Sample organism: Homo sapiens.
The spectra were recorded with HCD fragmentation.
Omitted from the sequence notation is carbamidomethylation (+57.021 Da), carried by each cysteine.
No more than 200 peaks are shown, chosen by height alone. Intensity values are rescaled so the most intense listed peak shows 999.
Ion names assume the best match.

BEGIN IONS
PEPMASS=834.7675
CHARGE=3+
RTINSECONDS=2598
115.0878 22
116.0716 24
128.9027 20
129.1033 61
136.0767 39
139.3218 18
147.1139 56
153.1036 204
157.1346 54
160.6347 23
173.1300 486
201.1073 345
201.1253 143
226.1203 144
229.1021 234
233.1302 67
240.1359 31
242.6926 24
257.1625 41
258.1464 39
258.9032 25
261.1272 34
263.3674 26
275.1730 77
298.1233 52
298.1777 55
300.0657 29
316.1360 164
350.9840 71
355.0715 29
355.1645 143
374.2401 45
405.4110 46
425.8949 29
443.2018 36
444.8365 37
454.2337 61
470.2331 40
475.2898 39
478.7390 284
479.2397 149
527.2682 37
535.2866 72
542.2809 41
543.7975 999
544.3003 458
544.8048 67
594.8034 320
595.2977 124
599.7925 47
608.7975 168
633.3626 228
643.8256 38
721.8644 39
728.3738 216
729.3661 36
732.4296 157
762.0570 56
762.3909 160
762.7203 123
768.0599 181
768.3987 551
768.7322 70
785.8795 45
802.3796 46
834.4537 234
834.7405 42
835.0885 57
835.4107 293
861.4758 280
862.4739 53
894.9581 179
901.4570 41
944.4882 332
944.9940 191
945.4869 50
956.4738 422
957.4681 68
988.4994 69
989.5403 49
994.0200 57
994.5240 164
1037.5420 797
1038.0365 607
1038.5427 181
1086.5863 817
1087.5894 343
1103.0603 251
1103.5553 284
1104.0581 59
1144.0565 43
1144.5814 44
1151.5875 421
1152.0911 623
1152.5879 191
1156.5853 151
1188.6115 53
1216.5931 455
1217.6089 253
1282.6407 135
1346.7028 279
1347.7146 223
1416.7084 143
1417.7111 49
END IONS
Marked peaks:
mz,ion
147.1139,y1
275.1730,y2
374.2401,y3
475.2898,y4
633.3626,y6
732.4296,y7
861.4758,y8
989.5403,y9
1086.5863,y10
543.7975,y10²⁺
1346.7028,y12
894.9581,y16²⁺
944.4882,y17²⁺
994.0200,y18²⁺
1037.5420,y19²⁺
1103.0603,y20²⁺
1151.5875,y21²⁺
768.0599,y21³⁺
201.1253,b2
298.1777,b3
1156.5853,b11
1416.7084,b13
129.1033,y1-H2O
257.1625,y2-H2O
258.1464,y2-NH3
535.2866,y10-NH3²⁺
173.1300,a2
201.1073,int PM-CO
226.1203,int PQ
229.1021,int PM
233.1302,int PY-CO
261.1272,int PY
298.1233,int PMS-H2O
316.1360,int PMS
355.1645,int PQE
443.2018,int NRGD
454.2337,int PQEV
136.0767,imm(Y)
544.3003,y10²⁺ iso1
544.8048,y10²⁺ iso2
862.4739,y8 iso1
944.9940,y17²⁺ iso1
1038.0365,y19²⁺ iso1
1038.5427,y19²⁺ iso2
1087.5894,y10 iso1
1103.5553,y20²⁺ iso1
1104.0581,y20²⁺ iso2
1152.0911,y21²⁺ iso1
1152.5879,y21²⁺ iso2
1347.7146,y12 iso1
1417.7111,b13 iso1
Leading candidate: SLPMSVVNRGDPYPQEVSATVQK
Match confidence: 99%
Elemental formula: C108H176N30O36S; Calculated monoisotopic mass: 2501.2584 Da; Precursor error: +8.9 ppm; Protein match: Ferrochelatase, mitochondrial (FECH, P22830); Neutral mass: 2501.281 Da